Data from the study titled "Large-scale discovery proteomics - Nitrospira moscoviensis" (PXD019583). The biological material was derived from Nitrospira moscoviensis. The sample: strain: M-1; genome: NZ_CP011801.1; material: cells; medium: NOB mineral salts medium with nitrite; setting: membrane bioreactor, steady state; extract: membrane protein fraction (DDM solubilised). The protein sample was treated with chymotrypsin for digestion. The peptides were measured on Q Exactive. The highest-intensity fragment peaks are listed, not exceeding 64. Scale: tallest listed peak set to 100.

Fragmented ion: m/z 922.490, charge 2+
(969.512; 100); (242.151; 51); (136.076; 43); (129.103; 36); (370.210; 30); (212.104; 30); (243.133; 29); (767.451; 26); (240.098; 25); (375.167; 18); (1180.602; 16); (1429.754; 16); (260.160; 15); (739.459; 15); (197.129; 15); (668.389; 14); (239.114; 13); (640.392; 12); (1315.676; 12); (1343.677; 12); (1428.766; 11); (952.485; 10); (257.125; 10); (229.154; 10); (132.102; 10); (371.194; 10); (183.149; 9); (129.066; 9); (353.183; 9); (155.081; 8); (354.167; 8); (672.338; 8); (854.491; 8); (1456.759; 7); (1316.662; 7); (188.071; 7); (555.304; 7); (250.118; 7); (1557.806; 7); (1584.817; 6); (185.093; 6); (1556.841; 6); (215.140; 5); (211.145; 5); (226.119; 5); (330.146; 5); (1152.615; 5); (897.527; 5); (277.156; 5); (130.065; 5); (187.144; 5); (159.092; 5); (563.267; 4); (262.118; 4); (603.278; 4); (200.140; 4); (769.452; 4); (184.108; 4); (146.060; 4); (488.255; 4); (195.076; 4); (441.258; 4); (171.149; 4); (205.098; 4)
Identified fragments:
132.102: y1 +L
260.160: y2 +Q
441.258: b4
555.304: b5 +N
668.389: b6 +L
767.451: b7 +V
854.491: b8 +S
969.512: b9 +D
1180.602: b11 +PN
1343.677: b12 +Y
672.338: b12^2+
1456.759: b13 +L
1584.817: b14 +Q
242.151: y2-H2O
243.133: y2-NH3
370.210: y3-H2O
371.194: y3-NH3
952.485: b9-NH3
640.392: a6
739.459: a7
1152.615: a11
1315.676: a12
1428.766: a13
184.108: PN-CO internal
212.104: PN internal
257.125: QQ internal
277.156: YL internal
375.167: PNY internal
488.255: PNYL internal
136.076: imm Y
Sequence: RANVNLVSDPNYLQQL
Match confidence: high, 99%
Elemental formula: C80H130N24O26
Calculated monoisotopic mass: 1842.9588 Da
Cleavages seen: 11 of 15
From protein: LPS-assembly protein LptD (NITMOv2_1443, A0A0K2GA99)
Location: 317-332
Protein's organism: Nitrospira moscoviensis
Observed mass: 1842.965 Da
Stretches of unproven order: R1-V4, P10-N11